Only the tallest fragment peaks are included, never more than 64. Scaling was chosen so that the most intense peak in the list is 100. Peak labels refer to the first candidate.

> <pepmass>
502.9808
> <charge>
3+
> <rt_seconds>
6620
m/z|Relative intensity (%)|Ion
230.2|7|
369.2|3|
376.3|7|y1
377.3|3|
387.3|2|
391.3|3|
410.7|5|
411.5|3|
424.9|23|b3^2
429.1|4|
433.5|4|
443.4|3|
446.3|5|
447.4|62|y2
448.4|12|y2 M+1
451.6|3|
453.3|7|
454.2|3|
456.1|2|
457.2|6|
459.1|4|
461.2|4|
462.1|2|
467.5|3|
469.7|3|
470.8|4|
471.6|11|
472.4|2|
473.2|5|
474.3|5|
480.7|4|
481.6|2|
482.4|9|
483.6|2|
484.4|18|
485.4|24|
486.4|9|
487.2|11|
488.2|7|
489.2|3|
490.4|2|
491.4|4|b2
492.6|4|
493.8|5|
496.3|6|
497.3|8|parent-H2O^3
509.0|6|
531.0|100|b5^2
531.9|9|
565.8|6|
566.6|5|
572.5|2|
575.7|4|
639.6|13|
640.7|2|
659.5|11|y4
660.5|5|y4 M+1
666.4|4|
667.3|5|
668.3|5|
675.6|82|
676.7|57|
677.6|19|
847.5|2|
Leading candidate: [TMT6plex]-FNK[TMT6plex]PDAK[TMT6plex] - secure
Chemical formula: C61[13C]12H118N13[15N]3O17 | Calculated monoisotopic mass: 1505.9174 Da | Mass error: +2.1 ppm | Matched intensity: 35% | Bond coverage: 4 of 6 | Precursor neutral mass: 1505.921 Da | Residues the ladder does not order: F1-N2, P4-D5

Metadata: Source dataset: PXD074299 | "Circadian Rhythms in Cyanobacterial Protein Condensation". Material from Synechococcus elongatus PCC 7942 = FACHB-805 was analysed. Sample conditions: strain: PCC 7942; time: dusk; extract: insoluble pellet fraction. Digestion: trypsin. The instrument was Orbitrap Fusion Lumos, and the fragmentation method was CID. Expect fragment mass errors of up to 0.5 m/z.